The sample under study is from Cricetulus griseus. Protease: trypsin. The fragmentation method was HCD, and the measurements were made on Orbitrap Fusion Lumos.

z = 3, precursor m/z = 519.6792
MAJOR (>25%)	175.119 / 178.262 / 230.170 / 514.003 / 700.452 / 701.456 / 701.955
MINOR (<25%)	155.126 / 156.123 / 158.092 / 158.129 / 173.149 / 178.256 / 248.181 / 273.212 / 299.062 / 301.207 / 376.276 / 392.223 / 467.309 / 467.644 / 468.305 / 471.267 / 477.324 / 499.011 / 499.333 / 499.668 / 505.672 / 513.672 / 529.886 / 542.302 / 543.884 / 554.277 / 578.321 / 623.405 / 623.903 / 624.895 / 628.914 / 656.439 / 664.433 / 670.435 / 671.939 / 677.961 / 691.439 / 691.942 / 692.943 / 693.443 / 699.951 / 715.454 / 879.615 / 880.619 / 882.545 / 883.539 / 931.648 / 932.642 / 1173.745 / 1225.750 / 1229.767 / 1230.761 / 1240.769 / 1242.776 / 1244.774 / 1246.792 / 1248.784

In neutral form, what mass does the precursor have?
1556.016 Da, which is the difference m/z − 1.00728 multiplied by 3.

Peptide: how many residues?
It contains 9 residues.

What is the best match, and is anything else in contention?
[TMT6plex]-AAK[TMT6plex]K[TMT6plex]PAGAR
Reliability: 98%

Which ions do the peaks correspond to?
- 175.119: y1
- 471.267: y5
- 628.914: y8(2+)
- 301.207: b1
- 543.884: b4(2+)
- 656.439: b7(2+)
- 158.092: y1-NH3
- 273.212: a1
- 513.672: precursor-H2O(3+)
- 514.003: precursor-NH3(3+)
- 230.170: whole tag

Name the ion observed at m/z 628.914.
m/z 628.914 is labelled y8(2+), which refers to the last 8 residues (AKKPAGAR), charge 2+.

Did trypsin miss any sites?
Total missed: 1 (after K3).